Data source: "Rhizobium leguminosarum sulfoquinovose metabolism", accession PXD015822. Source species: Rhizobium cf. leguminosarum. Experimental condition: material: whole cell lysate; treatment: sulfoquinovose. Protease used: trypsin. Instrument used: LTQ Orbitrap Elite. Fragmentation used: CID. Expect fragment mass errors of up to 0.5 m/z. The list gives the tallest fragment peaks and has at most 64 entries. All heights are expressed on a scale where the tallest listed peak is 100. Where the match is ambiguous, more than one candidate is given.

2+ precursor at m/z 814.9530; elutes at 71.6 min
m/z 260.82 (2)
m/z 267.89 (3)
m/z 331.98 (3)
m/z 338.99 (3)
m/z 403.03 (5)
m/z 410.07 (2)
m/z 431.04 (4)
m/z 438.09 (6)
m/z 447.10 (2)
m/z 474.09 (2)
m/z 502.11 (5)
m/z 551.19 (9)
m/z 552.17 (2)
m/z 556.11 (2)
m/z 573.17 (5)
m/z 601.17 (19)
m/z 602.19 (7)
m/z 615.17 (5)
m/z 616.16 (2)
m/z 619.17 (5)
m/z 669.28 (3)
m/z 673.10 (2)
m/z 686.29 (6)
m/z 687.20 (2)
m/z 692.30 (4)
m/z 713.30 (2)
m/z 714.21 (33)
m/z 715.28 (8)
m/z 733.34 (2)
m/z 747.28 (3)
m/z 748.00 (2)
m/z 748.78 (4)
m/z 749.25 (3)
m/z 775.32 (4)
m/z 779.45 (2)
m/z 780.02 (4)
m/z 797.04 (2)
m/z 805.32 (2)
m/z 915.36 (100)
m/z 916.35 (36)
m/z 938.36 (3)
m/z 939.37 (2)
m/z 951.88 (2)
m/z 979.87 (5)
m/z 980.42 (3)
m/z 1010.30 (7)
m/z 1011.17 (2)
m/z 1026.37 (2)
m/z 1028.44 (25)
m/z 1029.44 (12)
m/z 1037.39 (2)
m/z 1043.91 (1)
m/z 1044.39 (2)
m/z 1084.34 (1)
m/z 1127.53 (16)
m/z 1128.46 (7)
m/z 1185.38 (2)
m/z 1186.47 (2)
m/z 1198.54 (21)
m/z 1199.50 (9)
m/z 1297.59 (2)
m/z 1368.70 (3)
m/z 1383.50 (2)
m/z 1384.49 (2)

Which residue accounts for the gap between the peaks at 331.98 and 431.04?
A gap of 99.06 fits valine (V), residue mass 99.07.

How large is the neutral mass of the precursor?
1627.891 Da, calculated as (m/z − 1.00728) × 2.

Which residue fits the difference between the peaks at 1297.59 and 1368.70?
Between the peaks lies a gap of 71.11, matching alanine (A), for which the residue mass is 71.04.

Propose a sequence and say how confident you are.
YPAVAVIPAGSSVEIR
Conf.: firm, 99%
Other possibilities: none in contention

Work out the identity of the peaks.
ion	m/z
y9	915.36
y9 M+1	916.35
b7	714.21
y10	1028.44
y12	1198.54
b6	601.17
y11	1127.53
y10 M+1	1029.44
y12 M+1	1199.50
b7 M+1	715.28
y11 M+1	1128.46
b6 M+1	602.19
a7	686.29
b5	502.11
a6	573.17
a4	403.03
b4	431.04
b3	331.98
y14	1368.70
y7	747.28
a5	474.09
y15(2+)	733.34
y13	1297.59
b10	939.37